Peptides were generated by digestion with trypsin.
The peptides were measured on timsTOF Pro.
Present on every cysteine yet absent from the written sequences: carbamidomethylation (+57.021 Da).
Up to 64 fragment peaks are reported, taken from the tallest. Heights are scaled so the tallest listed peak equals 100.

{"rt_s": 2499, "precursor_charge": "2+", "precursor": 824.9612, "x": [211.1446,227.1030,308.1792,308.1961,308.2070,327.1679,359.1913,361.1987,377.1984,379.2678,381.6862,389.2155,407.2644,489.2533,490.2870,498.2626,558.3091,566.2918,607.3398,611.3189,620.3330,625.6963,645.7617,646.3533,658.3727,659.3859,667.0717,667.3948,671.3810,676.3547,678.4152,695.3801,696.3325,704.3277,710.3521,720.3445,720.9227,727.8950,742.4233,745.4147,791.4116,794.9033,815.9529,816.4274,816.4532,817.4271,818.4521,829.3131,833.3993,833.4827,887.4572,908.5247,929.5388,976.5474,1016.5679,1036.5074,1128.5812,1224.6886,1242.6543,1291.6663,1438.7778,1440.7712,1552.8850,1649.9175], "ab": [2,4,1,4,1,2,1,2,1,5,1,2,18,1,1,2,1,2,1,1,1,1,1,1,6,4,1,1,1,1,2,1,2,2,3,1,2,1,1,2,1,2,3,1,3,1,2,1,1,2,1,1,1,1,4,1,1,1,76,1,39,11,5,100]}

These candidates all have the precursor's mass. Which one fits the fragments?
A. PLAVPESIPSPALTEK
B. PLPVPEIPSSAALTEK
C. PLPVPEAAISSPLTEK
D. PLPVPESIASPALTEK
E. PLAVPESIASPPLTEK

Answer: D

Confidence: 99%
Ion assignments:
| m/z | ion |
|---|---|
| 1242.6543 | y12 |
| 1438.7778 | y14 |
| 407.2644 | b4 |
| 658.3727 | y6 |
| 379.2678 | a4 |
| 1016.5679 | y10 |
| 308.1961 | b3 |
| 227.1030 | PE internal |
| 816.4532 | y8 |
| 815.9529 | parent-H2O++ |
| 211.1446 | b2 |
| 745.4147 | y7 |
| 833.4827 | b8 |
| 327.1679 | ASPA internal |
| 490.2870 | y4 |
| 377.1984 | y3 |
| 929.5388 | y9 |
| 359.1913 | y3-H2O |
| 1128.5812 | y11-NH3 |